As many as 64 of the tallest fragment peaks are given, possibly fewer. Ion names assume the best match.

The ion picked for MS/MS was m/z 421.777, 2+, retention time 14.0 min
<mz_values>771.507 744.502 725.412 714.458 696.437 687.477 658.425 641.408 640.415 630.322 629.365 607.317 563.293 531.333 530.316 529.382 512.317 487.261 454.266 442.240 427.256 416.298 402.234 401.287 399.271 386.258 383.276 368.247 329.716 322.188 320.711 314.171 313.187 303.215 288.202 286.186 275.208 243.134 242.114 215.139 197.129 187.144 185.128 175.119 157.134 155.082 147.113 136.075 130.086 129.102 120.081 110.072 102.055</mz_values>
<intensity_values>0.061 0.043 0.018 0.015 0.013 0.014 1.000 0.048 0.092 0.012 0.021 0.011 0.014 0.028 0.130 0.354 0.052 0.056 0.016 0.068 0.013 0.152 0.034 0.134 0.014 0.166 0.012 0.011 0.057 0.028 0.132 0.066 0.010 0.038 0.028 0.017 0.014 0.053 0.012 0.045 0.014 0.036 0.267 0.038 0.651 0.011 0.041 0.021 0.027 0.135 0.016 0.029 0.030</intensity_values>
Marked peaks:
102.06	imm E
129.10	y1-H2O+
130.09	y1-NH3+
147.11	y1+
157.13	a2+
185.13	b2+
215.14	internal-LE-CO
243.13	internal-LE
286.19	y2-NH3+
303.22	y2+
314.17	b3+
320.71	y5-H2O++
329.72	y5++
383.28	internal-IIR
386.26	y6++
399.27	y3-NH3+
416.30	y3+
427.26	b4+
512.32	internal-EIIR
529.38	y4+
640.42	y5-H2O+
658.43	y5+
696.44	b6+
771.51	y6+
Proposed sequence: ALEIIRK (confidence 0.95)
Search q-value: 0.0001
From protein: Fucosyltransferase C-terminal domain-containing protein (Amuc_0762, B2UQ63)
Organism: Akkermansia muciniphila

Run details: Sample organism: Akkermansia muciniphila ATCC BAA-835. Sample conditions: strain: MucT (ATCC BAA-835); material: cells; medium: basal medium; treatment: vehicle control; time: 21 h. Digestion of the proteins employed trypsin. Acquisition: HCD on Orbitrap Exploris 480.